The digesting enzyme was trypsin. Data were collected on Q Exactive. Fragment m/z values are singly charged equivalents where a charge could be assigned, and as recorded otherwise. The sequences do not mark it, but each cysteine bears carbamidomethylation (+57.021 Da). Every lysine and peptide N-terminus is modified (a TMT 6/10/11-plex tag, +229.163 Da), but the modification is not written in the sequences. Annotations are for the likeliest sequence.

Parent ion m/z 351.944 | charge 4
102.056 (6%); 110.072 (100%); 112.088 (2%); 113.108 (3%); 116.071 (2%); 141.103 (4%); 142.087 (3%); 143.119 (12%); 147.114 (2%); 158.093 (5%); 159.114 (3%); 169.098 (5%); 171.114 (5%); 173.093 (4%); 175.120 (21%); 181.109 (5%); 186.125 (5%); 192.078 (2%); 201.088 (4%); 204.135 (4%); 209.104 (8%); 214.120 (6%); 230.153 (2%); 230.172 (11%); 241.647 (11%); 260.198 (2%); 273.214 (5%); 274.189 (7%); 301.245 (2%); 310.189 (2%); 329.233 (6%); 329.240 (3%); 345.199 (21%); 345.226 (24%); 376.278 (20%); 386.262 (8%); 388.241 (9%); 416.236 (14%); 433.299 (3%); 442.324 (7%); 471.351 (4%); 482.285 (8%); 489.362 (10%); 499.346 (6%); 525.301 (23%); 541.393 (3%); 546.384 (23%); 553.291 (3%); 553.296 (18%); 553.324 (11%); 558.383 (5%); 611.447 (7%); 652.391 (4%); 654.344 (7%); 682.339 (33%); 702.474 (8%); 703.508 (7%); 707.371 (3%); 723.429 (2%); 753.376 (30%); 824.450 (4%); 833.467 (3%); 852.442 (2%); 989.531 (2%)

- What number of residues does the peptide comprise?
  Length: 11 residues.

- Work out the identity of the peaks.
  y1 +R (175.12), y2 +V (274.19), y3 +A (345.23), y4 +H (482.29), y4(2+) (241.65), y5 +A (553.32), y6 +V (652.39), y7 +A (723.43), y9 +HE (989.53), b1 +D (345.20), b2 +A (416.24), b3 +H (553.29), b4 +E (682.34), b5 +A (753.38), b6 +V (852.44), y1-NH3 (158.09), a2 (388.24), a3 (525.30), a4 (654.34), a6 (824.45), internal-AV-CO (143.12), internal-AV (171.11), internal-EA-CO (173.09), internal-AH-CO (181.11), internal-EA (201.09), internal-AH (209.10), Imm-E (102.06), Imm-H (110.07), Imm-R-NH3 (112.09), whole tag (230.17)

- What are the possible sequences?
  DAHEAVAHAVR
Match confidence: 99%

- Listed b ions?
  b1, b2, b3, b4, b5 and b6.

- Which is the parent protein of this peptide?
  Argininosuccinate lyase (argH, Q0K7M0), residues 391 to 401.

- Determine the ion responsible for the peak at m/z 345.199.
  The ion b1 gives the peak at m/z 345.199; it corresponds to the first residue (D), charge 1+.